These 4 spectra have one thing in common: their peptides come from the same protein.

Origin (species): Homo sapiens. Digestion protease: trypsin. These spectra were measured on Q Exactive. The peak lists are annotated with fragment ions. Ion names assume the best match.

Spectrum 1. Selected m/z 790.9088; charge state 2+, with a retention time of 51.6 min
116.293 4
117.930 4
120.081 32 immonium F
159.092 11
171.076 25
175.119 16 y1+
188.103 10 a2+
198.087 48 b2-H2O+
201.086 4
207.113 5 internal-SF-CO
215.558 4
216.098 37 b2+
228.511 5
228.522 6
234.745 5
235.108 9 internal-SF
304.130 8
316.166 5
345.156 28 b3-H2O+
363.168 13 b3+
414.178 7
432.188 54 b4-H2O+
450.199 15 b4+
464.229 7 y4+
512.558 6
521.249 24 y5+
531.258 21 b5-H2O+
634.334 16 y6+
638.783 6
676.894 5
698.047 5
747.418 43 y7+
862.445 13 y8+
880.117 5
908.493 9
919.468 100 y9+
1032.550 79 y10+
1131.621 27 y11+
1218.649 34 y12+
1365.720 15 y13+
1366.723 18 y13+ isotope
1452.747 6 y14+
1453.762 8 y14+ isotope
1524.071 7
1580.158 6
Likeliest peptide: (+57.02)-ASFSVLGDILGSAMR, probable

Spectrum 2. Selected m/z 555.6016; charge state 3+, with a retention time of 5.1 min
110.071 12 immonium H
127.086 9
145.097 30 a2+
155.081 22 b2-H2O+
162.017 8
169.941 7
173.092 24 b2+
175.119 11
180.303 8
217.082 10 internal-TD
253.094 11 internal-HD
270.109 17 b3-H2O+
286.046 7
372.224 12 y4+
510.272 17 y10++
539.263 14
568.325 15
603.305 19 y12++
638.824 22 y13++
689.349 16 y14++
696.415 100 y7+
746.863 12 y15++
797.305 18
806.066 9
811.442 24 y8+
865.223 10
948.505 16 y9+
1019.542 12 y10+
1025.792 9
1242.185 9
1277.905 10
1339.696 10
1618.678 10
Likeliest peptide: ATDTAADAHDPARPGAK, probable

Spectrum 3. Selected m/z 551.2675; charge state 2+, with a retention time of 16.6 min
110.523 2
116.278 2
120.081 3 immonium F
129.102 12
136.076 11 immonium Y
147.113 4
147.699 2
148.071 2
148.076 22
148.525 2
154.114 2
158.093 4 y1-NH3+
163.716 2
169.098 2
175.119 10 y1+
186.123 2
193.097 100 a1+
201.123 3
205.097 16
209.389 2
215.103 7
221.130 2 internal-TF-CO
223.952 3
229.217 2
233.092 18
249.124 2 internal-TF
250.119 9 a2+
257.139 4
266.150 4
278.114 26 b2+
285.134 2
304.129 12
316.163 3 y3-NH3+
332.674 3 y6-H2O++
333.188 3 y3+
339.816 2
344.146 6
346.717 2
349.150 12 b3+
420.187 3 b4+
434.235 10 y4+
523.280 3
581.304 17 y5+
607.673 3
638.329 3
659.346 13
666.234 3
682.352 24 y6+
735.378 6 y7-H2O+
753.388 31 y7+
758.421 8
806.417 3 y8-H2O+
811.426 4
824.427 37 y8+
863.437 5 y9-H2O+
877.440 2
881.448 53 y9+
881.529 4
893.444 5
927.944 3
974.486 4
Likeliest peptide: (+57.02)-YGAATFTSAR, probable

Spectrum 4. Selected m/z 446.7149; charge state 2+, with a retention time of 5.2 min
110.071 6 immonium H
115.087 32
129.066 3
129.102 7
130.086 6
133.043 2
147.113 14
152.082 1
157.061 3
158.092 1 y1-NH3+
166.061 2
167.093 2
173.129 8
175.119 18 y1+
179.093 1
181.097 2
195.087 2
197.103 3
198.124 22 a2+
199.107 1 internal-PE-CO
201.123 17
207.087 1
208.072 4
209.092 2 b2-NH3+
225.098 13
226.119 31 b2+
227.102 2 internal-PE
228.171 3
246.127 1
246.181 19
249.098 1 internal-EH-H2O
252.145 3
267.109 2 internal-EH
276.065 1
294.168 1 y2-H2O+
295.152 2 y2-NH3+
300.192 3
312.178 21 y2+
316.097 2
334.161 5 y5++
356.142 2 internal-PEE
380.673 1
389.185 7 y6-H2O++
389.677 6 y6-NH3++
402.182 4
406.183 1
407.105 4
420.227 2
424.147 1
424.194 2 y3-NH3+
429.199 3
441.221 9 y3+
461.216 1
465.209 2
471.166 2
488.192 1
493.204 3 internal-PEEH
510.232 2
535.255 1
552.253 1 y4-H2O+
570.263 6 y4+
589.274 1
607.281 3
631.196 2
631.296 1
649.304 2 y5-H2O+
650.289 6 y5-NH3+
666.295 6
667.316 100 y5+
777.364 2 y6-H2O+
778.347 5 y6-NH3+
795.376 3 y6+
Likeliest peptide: PQPEEHR, confident

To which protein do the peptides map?
Alpha-2-macroglobulin (A2M, Q7SIH1, Bos taurus).